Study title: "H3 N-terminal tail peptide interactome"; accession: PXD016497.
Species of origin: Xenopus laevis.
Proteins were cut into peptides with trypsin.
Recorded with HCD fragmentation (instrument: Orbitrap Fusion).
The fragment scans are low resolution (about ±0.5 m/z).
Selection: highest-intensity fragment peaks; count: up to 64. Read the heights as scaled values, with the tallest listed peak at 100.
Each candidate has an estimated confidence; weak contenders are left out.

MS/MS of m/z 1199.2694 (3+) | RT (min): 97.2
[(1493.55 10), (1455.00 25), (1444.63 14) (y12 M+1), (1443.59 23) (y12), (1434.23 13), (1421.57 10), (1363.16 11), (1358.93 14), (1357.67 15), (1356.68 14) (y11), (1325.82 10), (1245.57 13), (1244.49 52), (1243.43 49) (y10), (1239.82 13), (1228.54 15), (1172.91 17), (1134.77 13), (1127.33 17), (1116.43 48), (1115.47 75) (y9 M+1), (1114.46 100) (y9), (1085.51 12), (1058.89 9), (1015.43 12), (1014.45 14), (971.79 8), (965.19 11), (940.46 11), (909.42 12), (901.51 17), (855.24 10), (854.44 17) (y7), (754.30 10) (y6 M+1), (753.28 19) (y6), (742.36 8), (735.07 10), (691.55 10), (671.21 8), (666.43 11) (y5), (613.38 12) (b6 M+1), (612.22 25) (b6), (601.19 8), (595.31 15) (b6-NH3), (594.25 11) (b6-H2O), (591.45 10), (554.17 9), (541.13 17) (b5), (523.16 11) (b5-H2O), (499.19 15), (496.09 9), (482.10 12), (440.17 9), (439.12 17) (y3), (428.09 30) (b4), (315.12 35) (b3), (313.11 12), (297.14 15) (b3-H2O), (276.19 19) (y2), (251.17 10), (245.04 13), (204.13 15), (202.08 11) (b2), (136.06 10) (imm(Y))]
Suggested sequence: NSLLLAPM(ox)PTASTAQILGNNESIEPYTSNIYTR
Est. probability: 90%
Not ruled out: none in contention
PTMs: oxidation on M8; Calculated mass: 3594.7876 Da; Mass error: -0.3 ppm; Share of listed intensity explained: 49%; Backbone bonds with an ion: 14 of 32; Neutral mass: 3594.786 Da; Residues the ladder does not order: N1-S2, P7-E21, P25-Y26, N29-I30, T32-R33